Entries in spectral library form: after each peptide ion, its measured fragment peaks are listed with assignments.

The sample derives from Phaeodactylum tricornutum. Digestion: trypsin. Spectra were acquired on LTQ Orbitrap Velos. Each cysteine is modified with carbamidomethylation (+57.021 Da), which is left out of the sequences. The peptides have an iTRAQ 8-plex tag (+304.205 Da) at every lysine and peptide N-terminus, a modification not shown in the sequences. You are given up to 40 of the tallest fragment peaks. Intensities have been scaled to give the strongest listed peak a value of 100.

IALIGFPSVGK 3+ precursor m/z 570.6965
157.097/14 <VG internal>
167.081/13 <PS-H2O internal>
175.119/7
185.092/22 <PS internal>
201.184/12
219.194/17
221.194/6
266.149/7
301.712/11
303.170/9
305.210/13 <intact tag>
358.253/10
386.763/11
396.248/54 <y5++>
403.302/8
418.293/30 <b1>
451.317/20 <y1>
488.331/7
489.331/58 <b2>
507.335/7
508.336/77 <y2>
574.419/10 <a3>
580.355/8
601.412/7
602.414/89 <b3>
607.405/34 <y3>
618.376/9
694.437/41 <y4>
704.419/9
715.497/28 <b4>
744.487/8
771.516/9
772.520/100 <b5>
790.486/8
791.489/66 <y5>
835.506/12
857.570/7
891.591/20 <a6>
919.590/35 <b6>
995.588/6 <y7>
Assignment confidence: 99%

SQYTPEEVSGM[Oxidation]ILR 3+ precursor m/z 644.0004
136.076/33 <imm. Y>
175.119/9 <y1>
199.107/10
201.183/7
219.194/8
221.194/4
227.103/16
251.648/4
305.210/7 <intact tag>
356.145/13 <PEE internal>
374.232/4
392.241/7 <b1>
392.710/10
451.313/12
458.290/21
476.301/100
502.290/6 <b2-H2O>
520.299/27 <b2>
531.333/10
541.343/7 <y5-CH4SO>
573.797/7 <y10++>
605.343/7 <y5>
607.340/7
625.351/38
628.378/20 <y6-CH4SO>
655.363/6 <a3>
683.362/20 <b3>
692.377/20 <y6>
727.444/7 <y7-CH4SO>
766.401/9 <b4-H2O>
784.411/22 <b4>
791.442/8 <y7>
856.486/10 <y8-CH4SO>
920.481/9 <y8>
985.531/7 <y9-CH4SO>
1010.503/4 <b6>
1049.529/6 <y9>
1082.583/27 <y10-CH4SO>
1139.544/7 <b7>
1146.580/17 <y10>
Assignment confidence: 99%

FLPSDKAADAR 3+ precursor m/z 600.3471
110.071/11
141.094/11
145.108/9
147.110/13
157.097/13
159.104/17
161.111/13
175.119/27 <y1>
201.184/19
203.184/21
205.191/8
219.194/20
221.194/19
223.201/9
246.156/100 <y2>
305.208/15
392.241/8
451.317/11
452.279/38 <b1>
468.281/11 <y6++>
504.305/7
565.362/25 <b2>
591.863/7
603.374/9
604.359/12
617.837/37 <y9++>
674.379/18 <y10++>
696.403/21
747.912/50
754.399/25
777.440/40 <b9++>
789.914/9
790.926/11
817.949/8
826.961/13
864.472/8 <b5>
896.522/30
989.513/10
1234.663/15 <y9>
1249.669/11
Assignment confidence: 99%